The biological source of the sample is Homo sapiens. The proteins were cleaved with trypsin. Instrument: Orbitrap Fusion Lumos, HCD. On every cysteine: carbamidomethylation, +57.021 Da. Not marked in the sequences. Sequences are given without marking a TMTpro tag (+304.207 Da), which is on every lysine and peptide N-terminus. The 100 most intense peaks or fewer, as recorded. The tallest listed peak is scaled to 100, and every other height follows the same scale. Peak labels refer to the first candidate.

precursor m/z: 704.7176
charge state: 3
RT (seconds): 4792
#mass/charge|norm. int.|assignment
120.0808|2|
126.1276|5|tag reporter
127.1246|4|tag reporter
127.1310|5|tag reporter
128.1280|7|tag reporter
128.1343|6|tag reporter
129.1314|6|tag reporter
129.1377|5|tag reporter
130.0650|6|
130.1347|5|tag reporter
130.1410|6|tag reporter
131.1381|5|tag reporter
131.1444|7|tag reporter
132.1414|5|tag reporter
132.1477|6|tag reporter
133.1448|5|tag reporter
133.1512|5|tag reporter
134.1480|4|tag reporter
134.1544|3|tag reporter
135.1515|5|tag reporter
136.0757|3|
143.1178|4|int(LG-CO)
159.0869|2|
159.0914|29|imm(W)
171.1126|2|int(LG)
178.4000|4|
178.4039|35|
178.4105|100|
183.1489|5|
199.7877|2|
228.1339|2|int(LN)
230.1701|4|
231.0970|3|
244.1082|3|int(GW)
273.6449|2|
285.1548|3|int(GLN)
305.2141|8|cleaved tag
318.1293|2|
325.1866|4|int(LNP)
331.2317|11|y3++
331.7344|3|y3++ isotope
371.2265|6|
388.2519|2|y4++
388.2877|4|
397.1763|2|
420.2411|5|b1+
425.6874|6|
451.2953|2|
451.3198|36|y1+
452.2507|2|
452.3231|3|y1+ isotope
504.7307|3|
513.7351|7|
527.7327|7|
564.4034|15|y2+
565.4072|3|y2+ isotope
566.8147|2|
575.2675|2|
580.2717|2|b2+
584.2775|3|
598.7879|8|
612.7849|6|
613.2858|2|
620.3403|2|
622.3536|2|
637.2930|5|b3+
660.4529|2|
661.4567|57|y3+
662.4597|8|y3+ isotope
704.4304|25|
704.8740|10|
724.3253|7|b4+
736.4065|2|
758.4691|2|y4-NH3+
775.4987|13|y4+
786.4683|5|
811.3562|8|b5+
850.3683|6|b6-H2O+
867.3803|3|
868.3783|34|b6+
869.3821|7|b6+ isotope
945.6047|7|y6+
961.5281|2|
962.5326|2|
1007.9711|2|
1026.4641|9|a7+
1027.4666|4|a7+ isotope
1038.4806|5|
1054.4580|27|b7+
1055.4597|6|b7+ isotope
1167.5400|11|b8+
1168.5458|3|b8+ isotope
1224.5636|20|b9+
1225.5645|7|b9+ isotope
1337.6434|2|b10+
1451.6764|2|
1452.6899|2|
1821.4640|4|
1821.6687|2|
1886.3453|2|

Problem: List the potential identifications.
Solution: DCGSSGWLGLNPLK [0.99]

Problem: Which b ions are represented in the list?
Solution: b1, b2, b3, b4, b5, b6, b7, b8, b9 and b10.

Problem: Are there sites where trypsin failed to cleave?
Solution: None present.

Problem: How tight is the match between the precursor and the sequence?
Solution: The calculated m/z is 704.7183, so the error is -1.0 ppm.